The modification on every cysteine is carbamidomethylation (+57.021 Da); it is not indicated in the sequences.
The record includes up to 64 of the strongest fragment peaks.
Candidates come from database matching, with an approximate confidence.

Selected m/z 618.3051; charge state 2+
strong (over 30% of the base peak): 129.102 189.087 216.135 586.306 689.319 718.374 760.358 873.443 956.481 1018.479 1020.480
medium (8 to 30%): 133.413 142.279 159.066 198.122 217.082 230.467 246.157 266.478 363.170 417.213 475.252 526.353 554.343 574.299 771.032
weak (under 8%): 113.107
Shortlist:
- SKM(ox)LADQAEAR (high, 99%)
Modifications: oxidation on M3 | Share of listed intensity explained: 61% | Cleavages seen: 6 of 10 | Protein: Large ribosomal subunit protein eL19 (RpL19, P36241) | Position in protein: 152-162 | Neutral mass: 1234.596 Da
Explained peaks: y9 = 1020.480 | y9-CH4SO = 956.481 | y7 = 760.358 | y8 = 873.443 | b2 = 216.135 | prec-CH4SO²⁺ = 586.306 | y6 = 689.319 | y5 = 574.299 | y2 = 246.157 | b2-H2O = 198.122 | b3 = 363.170

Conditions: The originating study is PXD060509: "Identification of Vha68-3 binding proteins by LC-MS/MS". Sample from Drosophila melanogaster. Conditions of this sample: strain: S2 cell line; material: cells; extract: anti-HA immunoprecipitate, in-gel digest. Protein digestion was performed with trypsin. The mass spectrometer was Orbitrap Fusion Lumos. Processing: isotope clusters collapsed and converted to charge 1; other peaks left as measured.